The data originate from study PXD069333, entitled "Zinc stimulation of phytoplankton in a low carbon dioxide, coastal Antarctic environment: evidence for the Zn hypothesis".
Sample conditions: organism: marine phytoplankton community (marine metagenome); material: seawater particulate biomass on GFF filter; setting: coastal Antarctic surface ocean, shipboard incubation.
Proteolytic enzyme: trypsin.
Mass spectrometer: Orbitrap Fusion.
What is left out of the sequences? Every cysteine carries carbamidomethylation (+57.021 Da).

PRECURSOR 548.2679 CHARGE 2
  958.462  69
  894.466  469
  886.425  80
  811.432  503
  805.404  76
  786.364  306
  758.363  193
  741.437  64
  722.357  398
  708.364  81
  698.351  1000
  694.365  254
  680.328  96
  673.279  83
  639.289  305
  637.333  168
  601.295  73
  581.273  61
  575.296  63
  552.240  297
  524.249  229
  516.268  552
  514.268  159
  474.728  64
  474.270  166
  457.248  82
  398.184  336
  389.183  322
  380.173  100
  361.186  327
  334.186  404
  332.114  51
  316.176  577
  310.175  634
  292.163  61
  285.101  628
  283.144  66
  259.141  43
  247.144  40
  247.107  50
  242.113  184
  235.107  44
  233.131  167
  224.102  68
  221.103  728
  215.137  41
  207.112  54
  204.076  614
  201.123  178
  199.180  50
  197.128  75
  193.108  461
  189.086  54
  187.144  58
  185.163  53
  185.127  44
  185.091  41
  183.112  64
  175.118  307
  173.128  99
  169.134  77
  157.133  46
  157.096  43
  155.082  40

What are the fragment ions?
310.175 → y(2)
457.248 → y(3)
514.268 → y(4)
601.295 → y(5)
698.351 → y(6)
811.432 → y(7)
958.462 → y(8)
285.101 → b(2)
398.184 → b(3)
639.289 → b(6)
786.364 → b(7)
292.163 → y(2)-18
680.328 → y(6)-18
894.466 → y(8)-64
221.103 → b(2)-64
334.186 → b(3)-64
380.173 → b(3)-18
722.357 → b(7)-64
758.363 → a(7)
516.268 → prec-64^2+
224.102 → int PSG-18
242.113 → int PSG
389.183 → int PSGF
552.240 → int PSGFY

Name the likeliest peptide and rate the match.
HM[+15.9949]LPSGFYK
Match confidence: 0.99